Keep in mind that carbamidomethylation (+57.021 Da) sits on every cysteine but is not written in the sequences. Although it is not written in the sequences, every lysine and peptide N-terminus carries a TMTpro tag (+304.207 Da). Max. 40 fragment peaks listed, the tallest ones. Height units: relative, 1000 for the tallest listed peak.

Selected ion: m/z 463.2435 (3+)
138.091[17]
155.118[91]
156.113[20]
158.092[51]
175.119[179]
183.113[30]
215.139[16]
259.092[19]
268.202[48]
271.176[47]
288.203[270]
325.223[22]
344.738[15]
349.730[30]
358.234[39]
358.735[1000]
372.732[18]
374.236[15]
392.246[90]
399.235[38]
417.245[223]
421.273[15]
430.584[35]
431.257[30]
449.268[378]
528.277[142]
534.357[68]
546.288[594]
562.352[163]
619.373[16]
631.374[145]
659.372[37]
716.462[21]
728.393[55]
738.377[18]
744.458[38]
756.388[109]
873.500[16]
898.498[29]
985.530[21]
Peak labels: 175.119 = y1 +R | 288.203 = y2 +L | 417.245 = y3 +E | 546.288 = y4 +E | 659.372 = y5 +L | 392.246 = b1 +S | 449.268 = b2 +G | 562.352 = b3 +L | 158.092 = y1-17 | 271.176 = y2-17 | 399.235 = y3-18 | 528.277 = y4-18 | 728.393 = y6-98 | 898.498 = y8-98 | 431.257 = b2-18 | 631.374 = b4-98 | 744.458 = b5-98 | 873.500 = b6-98 | 421.273 = a2 | 534.357 = a3 | 430.584 = p-98^3+ | 259.092 = int(EE)
Ranking:
#1 SGLS(+79.97)LEELR, 0.99
Chemical formula: C50[13C]7H100N13[15N]2O22P; Calculated mass: 1386.7081 Da; Mass error: +0.4 ppm; Intensity explained: 63%; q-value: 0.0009; From protein: Kinesin-like protein KIF1B (KIF1B, O60333); Protein positions: 1054-1062; Observed mass: 1386.709 Da; Order taken from the database: none

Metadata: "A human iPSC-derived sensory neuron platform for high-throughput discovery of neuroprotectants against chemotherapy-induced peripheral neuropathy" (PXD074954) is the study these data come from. Taxon: Homo sapiens. Sample details: run type: fraction series; extract: Fe-NTA phosphopeptide enrichment; fraction: 9. Protease for the digest: trypsin. The peptide ions were fragmented by HCD; the mass spectrometer was Orbitrap Ascend.